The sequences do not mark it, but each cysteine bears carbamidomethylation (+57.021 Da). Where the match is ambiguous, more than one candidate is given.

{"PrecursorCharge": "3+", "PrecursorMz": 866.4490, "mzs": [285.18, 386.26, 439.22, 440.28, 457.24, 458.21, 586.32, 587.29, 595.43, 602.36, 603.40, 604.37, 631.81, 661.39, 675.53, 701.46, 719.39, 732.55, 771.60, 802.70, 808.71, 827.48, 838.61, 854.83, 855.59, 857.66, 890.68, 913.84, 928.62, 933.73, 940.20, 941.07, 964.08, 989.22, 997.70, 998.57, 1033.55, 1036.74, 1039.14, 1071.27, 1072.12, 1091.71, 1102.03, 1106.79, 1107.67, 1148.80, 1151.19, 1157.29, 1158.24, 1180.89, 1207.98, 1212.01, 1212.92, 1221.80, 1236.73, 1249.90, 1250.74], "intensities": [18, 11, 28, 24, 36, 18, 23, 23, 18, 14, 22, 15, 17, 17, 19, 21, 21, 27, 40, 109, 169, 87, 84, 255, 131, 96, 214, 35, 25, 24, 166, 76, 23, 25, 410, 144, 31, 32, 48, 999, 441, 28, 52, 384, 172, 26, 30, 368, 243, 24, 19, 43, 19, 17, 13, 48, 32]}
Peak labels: 1071.27 (y18^2) | 997.70 (y17^2) | 1106.79 (y19^2) | 1157.29 (y20^2) | 854.83 (y14^2) | 890.68 (y15^2) | 940.20 (y16^2) | 827.48 (y22-18^3) | 1249.90 (y22^2) | 457.24 (b5) | 1033.55 (b19^2) | 439.22 (b5-18) | 586.32 (b6-18) | 701.46 (b7-18) | 719.39 (b7) | 285.18 (b3) | 1236.73 (y10)
Candidates:
  VGQTAFDVADEDILGYLEELQK(+8)K(+8) - 99%
Modifications: a heavy SILAC label on K22 and a heavy SILAC label on K23 | Precursor mass error: +0.3 ppm | Cleavages seen: 10 of 22 | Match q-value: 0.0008 | Observed mass: 2596.325 Da

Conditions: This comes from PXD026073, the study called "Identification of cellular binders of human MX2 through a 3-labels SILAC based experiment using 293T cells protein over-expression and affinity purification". Source organism: Homo sapiens. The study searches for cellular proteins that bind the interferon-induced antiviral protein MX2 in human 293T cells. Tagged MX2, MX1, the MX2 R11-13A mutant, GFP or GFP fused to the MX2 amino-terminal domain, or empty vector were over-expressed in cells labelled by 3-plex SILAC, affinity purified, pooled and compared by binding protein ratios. Experimental condition: strain: 293T; material: cell lysate; extract: streptavidin affinity purification. Enzymatic digestion was performed using trypsin. Tandem mass spectra were obtained on LTQ Orbitrap Velos. Expect fragment mass errors of up to 0.5 m/z.